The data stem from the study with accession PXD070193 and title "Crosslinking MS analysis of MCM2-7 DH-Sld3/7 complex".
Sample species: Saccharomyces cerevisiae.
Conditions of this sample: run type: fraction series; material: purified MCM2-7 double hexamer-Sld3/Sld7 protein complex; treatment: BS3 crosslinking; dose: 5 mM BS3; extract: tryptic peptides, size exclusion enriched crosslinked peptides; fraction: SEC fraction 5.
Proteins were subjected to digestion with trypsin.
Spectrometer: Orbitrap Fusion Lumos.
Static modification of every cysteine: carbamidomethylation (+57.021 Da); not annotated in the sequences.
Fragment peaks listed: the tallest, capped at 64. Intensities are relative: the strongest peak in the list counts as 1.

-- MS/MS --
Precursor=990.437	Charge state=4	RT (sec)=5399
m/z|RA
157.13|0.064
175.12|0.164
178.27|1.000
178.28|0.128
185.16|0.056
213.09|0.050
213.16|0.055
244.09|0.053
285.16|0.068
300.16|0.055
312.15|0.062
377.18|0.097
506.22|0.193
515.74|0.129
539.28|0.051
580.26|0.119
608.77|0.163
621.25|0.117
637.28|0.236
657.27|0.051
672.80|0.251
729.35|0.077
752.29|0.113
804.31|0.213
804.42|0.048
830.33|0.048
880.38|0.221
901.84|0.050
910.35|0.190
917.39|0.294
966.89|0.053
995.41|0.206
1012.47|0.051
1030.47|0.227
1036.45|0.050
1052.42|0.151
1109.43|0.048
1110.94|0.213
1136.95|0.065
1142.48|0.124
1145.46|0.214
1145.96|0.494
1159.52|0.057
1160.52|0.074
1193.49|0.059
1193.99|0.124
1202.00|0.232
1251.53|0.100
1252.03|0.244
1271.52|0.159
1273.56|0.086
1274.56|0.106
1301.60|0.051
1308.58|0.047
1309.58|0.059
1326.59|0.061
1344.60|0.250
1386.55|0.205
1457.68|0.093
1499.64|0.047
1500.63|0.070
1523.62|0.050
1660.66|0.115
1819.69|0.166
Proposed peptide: DPVTDEM[Oxidation]ILEGGALVLADNGICCIDEFDKMDESDR
Confidence in the match: 0.65
Could also be: PDVTDEM[Oxidation]ILEGGALVLADNGICCIDEFDKMDESDR (0.35)
Precursor neutral mass: 3957.719 Da
Explained peaks under the best match:
175.12  y1
185.16  int LV-CO
213.09  b2
213.16  int LV
244.09  int EGG
285.16  int NGI
300.16  int LEG
312.15  b3
377.18  y3
506.22  y4
621.25  y5
657.27  b6
752.29  y6
804.31  b7
830.33  y13++
880.38  y7
901.84  y14-NH3++
910.35  y14++
917.39  b8
966.89  y15++
995.41  y8
1012.47  b9-H2O
1030.47  b9
1052.42  y17++
1136.95  y19-NH3++
1142.48  y9
1145.46  y19++
1145.96  y19++ 13C
1159.52  b10
1160.52  b10 13C
1193.49  y20-NH3++
1193.99  y20-NH3++ 13C
1202.00  y20++
1251.53  y21++
1252.03  y21++ 13C
1271.52  y10
1273.56  b12
1274.56  b12 13C
1326.59  b13-H2O
1344.60  b13
1386.55  y11
1457.68  b14
1499.64  y12
1500.63  y12 13C
1819.69  y14